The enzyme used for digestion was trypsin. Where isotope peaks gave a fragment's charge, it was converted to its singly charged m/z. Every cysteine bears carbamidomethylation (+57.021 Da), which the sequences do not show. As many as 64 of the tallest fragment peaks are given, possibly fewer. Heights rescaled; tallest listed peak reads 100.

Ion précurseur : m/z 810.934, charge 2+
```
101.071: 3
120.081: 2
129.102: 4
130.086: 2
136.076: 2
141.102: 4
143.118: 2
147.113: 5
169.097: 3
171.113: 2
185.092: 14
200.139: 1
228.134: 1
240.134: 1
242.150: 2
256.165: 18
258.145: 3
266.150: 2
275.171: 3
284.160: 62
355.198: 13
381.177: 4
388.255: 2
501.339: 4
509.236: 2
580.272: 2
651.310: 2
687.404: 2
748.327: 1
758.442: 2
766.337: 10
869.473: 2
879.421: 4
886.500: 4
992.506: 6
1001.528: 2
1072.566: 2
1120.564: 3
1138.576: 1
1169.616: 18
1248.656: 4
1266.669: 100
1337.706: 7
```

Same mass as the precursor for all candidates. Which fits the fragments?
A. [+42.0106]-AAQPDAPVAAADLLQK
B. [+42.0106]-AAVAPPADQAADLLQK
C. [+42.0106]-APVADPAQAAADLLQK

B, peptide [+42.0106]-AAVAPPADQAADLLQK. Matched fragment ions of the b and y series: 7 for A, 15 for B and 6 for C.

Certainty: 99%
Assignments: y1 = 147.113; y2 = 275.171; y3 = 388.255; y4 = 501.339; y6 = 687.404; y7 = 758.442; y8 = 886.500; y9 = 1001.528; y10 = 1072.566; y11 = 1169.616; y12 = 1266.669; y13 = 1337.706; b2 = 185.092; b3 = 284.160; b4 = 355.198; y1-H2O = 129.102; y1-NH3 = 130.086; y2-NH3 = 258.145; y8-NH3 = 869.473; y12-H2O = 1248.656; b3-H2O = 266.150; a3 = 256.165; int. AP-CO = 141.102; int. AV-CO = 143.118; int. AP = 169.097; int. AV = 171.113; int. LQ = 242.150; int. PPAD = 381.177; int. PPADQ = 509.236; int. PPADQA = 580.272; imm. Q = 101.071